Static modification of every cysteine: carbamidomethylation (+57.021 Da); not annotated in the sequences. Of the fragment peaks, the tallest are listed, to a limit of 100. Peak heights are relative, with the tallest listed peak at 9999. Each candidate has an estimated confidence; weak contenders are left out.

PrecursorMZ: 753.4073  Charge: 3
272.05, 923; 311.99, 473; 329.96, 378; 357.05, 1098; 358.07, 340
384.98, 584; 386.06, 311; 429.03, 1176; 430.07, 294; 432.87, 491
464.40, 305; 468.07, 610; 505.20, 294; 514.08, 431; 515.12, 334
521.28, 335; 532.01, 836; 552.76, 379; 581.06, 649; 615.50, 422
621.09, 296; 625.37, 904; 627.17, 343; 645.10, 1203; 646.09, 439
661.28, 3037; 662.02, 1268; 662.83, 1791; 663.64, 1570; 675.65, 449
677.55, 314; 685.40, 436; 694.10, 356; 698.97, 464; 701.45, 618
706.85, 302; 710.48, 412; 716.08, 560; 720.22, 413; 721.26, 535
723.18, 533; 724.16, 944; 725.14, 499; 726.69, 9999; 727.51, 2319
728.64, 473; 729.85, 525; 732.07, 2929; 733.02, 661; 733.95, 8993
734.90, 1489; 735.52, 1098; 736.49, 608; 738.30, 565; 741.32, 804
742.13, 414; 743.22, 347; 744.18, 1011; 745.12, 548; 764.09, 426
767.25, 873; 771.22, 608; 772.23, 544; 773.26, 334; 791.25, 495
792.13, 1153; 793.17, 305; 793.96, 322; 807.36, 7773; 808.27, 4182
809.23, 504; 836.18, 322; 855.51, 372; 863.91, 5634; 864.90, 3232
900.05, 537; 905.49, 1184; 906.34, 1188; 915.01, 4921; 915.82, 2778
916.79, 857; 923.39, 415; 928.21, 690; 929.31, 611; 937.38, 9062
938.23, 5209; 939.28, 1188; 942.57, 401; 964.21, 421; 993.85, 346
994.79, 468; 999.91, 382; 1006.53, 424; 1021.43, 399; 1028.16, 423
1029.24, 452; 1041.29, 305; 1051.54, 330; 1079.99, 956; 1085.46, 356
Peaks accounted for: 937.38: y16^2, 733.95: y13^2, 807.36: y14^2, 863.91: y15^2, 1079.99: y19^2, 272.05: b3, 625.37: y16^3
Leading candidate: VGDIM[+15.9949]IFPQSLLHFQVNVGK
P(correct): 99%
Other candidates: n/a
Mass error: +3.2 ppm
Intensity explained: 28%
Cleavages seen: 6 of 19
Stretches of unproven order: G2-D3, P8-K20

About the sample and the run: Cleaved with trypsin. Fragmentation was carried out by CID. MS2 resolution: low (0.5 m/z tolerance).